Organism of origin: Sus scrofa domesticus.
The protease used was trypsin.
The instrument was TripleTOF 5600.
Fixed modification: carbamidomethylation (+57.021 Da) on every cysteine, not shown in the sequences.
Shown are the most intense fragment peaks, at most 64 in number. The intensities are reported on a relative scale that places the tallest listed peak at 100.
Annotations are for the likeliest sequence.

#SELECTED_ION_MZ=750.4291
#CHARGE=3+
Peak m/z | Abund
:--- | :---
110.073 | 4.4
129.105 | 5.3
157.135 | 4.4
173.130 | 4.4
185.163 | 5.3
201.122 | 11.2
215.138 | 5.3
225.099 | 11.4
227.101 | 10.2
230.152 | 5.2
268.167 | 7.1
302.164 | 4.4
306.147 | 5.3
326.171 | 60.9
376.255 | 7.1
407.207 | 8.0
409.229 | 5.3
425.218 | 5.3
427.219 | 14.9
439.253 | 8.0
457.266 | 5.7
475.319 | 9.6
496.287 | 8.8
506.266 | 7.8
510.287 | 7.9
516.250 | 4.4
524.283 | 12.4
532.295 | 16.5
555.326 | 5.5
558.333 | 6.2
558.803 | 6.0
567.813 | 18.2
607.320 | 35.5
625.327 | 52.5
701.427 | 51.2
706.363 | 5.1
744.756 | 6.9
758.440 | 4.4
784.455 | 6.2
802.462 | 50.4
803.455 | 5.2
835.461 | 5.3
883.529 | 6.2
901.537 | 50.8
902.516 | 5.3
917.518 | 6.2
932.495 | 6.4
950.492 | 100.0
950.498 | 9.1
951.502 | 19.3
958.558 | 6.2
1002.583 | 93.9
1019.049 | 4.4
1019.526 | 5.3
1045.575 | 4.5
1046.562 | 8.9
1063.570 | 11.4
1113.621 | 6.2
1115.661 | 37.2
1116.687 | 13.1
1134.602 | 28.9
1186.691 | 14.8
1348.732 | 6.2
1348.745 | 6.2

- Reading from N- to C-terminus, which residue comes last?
  Lysine, written K.

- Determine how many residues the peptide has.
  Residue count: 21.

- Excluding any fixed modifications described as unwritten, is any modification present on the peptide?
  No, none.

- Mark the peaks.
  376.255 y3 +TKK, 475.319 y4 +V, 701.427 y6 +PE, 802.462 y7 +T, 901.537 y8 +V, 1002.583 y9 +T, 1115.661 y10 +L, 558.333 y10++, 1186.691 y11 +A, 225.099 b2 +HS, 425.218 b4 +VT, 524.283 b5 +V, 625.327 b6 +T, 835.461 b8 +PL, 950.492 b9 +D, 1063.570 b10 +L, 532.295 b10++, 1134.602 b11 +A, 567.813 b11++, 1348.745 b13 +LT, 784.455 y7-H2O, 883.529 y8-H2O, 407.207 b4-H2O, 506.266 b5-H2O, 607.320 b6-H2O, 409.229 b8-H2O++, 932.495 b9-H2O, 1045.575 b10-H2O, 558.803 b11-H2O++, 496.287 a5, 744.756 prec-NH3+++, 173.130 int. VT-CO, 201.122 int. VT, 215.138 int. LT, 227.101 int. PE, 326.171 int. PLD, 427.219 int. TPLD, 439.253 int. PLDL, 510.287 int. PLDLA, 110.073 imm H, 951.502 b9 M+1

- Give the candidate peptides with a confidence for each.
  * HSVTVTPLDLALTVTPEVTKK - firm, 99%

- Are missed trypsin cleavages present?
  1, located after K20.

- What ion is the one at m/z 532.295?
  m/z 532.295 is identified as b10++, representing the first 10 residues (HSVTVTPLDL), charge 2+.